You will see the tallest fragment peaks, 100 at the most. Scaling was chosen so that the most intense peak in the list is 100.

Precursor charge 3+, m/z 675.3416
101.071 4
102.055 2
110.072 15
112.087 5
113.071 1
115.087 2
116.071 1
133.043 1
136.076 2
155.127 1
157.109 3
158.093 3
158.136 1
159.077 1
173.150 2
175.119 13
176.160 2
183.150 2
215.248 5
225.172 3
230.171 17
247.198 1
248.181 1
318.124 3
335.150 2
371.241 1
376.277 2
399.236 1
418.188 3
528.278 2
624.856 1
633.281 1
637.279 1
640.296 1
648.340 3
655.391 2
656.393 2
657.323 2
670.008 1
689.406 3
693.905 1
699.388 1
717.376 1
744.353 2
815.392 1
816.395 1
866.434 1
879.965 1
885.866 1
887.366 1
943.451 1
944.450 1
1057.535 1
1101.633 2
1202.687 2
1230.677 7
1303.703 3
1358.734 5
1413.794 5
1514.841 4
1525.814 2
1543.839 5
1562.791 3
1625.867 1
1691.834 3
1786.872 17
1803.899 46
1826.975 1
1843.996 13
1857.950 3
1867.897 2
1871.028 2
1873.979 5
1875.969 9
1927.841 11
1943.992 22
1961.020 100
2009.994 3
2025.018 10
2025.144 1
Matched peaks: 101.071 is imm Q; 102.055 is imm E; 112.087 is imm R-NH3; 133.043 is imm C(cam); 157.109 is y1-H2O+; 158.093 is y1-NH3+; 175.119 is y1+; 230.171 is whole tag; 318.124 is y2-NH3+; 335.150 is y2+; 371.241 is a3+; 399.236 is b3+; 418.188 is y3-CH4SO+; 528.278 is b4+; 640.296 is b5-NH3+; 657.323 is b5+; 744.353 is b6+; 815.392 is b7+; 816.395 is b7+ 13C; 943.451 is b8+; 944.450 is b8+ 13C; 1303.703 is y9-CH4SO+; 1413.794 is b10+; 1525.814 is b11-NH3+; 1625.867 is b12-CH4SO+
Peptide call: RLEEESAQLK[+229.1629]EM[+15.9949]C[+57.0215]R
How sure: 90%
Alternatives: none
Mods: a TMT 6/10/11-plex tag on K10, oxidation on M12 and carbamidomethylation on C13 | Formula: C79[13C]4H143N24[15N]O29S2 | Monoisotopic mass: 2023.0030 Da | Error: +0.0 ppm | From protein: Rab GTPase-activating protein 1 (RABGAP1, Q9Y3P9) | Organism: Homo sapiens | Order taken from the database: R1-E3, L9-K10, E11-M12

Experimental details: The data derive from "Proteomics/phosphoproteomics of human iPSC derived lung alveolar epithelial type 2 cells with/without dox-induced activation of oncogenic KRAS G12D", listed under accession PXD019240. organism=Homo sapiens. Recorded for this sample: strain: iPSC line with NKX2-1 GFP and SFTPC tdTomato reporters; material: iPSC-derived alveolar epithelial type 2 cells; genotype: doxycycline-inducible KRAS G12D in AAVS1; extract: whole proteome; tmt mix: doxycycline vs vehicle. Proteins were cut into peptides with trypsin. The instrument in this experiment was Q Exactive HF-X. These are deconvoluted peaks, so an ion of higher charge, the precursor included, can appear at its 1+ m/z.